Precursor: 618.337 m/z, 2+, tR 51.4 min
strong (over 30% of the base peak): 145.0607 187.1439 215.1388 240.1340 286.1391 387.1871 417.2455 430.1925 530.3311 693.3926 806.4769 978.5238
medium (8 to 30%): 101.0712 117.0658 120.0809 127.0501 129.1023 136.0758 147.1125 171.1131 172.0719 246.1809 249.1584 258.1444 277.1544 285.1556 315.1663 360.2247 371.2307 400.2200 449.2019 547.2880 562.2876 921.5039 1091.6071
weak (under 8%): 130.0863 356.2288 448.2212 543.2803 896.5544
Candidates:
#1 [+43.0058]-TLGDIYLGNVK (0.90)
Modifications: carbamylation on the N-terminus
Theoretical neutral mass: 1234.6558 Da
Explained intensity: 76%
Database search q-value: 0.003
Measured neutral mass: 1234.659 Da
Order not shown by the fragments: none
Matched peaks: 117.07 a1, 129.10 y1-H2O, 130.09 y1-NH3, 136.08 immonium Y, 145.06 b1, 147.11 y1, 171.11 int. LG, 172.07 int. GN, 240.13 b2-H2O, 246.18 y2, 249.16 int. IY-CO, 258.14 b2, 277.15 int. IY, 285.16 int. LGN, 286.14 int. LGD, 315.17 b3, 360.22 y3, 400.22 y4-NH3, 417.25 y4, 430.19 b4, 448.22 int. YLGN, 449.20 int. GDIY, 530.33 y5, 543.28 b5, 693.39 y6, 806.48 y7, 921.50 y8, 978.52 y9, 1091.61 y10

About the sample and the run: The digestion used trypsin. Spectra from Q Exactive.